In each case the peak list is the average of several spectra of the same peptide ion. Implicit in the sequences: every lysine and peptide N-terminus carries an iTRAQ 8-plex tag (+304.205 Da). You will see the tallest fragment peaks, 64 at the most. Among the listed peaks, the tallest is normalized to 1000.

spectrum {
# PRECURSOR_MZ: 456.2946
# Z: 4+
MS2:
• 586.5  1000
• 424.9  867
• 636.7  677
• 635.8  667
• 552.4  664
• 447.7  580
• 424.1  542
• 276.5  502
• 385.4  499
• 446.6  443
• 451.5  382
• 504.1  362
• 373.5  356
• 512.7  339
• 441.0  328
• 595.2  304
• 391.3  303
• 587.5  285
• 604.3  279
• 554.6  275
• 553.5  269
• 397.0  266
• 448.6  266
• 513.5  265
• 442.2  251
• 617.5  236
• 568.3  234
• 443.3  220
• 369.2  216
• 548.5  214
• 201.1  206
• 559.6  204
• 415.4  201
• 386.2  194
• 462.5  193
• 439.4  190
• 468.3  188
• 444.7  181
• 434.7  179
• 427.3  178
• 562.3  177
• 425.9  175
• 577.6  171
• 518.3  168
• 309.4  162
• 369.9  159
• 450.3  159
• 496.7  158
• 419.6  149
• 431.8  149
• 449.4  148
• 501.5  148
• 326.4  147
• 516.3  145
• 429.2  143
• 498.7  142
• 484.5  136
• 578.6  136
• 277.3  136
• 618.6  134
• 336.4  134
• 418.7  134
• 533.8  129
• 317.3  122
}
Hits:
1) KSVTFVTK, probability 0.98
Mods: only the fixed ones | Backbone bonds with an ion: 5 of 7
Assignments:
450.3,y5^2
451.5,y1
462.5,b3^2
512.7,b4^2
552.4,y2
553.5,y2 M+1
586.5,b5^2
635.8,b6^2

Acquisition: The sample derives from Arabidopsis thaliana. Peptides were fragmented with CID. Low-resolution MS/MS; allow 0.5 m/z on fragment masses.